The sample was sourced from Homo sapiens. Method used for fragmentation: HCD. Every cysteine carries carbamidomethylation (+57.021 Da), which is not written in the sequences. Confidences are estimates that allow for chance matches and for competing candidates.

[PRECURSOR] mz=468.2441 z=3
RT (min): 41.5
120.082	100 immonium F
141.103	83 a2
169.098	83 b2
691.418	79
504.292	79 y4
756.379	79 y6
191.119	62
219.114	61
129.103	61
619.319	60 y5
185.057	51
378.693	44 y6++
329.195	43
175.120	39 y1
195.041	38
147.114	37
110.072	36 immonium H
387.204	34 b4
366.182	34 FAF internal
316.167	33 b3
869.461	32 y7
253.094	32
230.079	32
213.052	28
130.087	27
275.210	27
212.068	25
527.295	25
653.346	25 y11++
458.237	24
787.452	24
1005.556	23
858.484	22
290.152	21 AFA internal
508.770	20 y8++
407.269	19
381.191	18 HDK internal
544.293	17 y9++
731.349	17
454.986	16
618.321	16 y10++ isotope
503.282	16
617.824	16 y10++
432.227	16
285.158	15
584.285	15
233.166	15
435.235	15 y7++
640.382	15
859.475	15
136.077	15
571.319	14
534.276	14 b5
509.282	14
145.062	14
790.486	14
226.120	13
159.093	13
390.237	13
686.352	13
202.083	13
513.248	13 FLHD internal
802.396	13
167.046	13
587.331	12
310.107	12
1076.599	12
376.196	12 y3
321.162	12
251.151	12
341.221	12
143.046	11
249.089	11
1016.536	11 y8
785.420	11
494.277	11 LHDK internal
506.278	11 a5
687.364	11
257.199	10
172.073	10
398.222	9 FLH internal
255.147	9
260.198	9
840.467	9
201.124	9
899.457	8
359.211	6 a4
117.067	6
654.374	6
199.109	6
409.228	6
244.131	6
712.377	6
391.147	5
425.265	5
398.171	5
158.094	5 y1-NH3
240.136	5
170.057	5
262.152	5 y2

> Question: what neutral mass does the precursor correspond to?
In daltons, 1401.710, from (m/z − 1.00728) × 3.

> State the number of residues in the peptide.
Residue count: 12.

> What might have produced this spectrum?
PAFAFLHDKNSR (0.90)

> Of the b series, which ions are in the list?
b2, b3, b4 and b5.

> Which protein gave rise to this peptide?
SURP and G-patch domain-containing protein 1 (SUGP1, Q8IWZ8), residues 218 to 229.

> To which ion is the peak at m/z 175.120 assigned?
Peak m/z 175.120 -> y1: the last residue (R), charge 1+.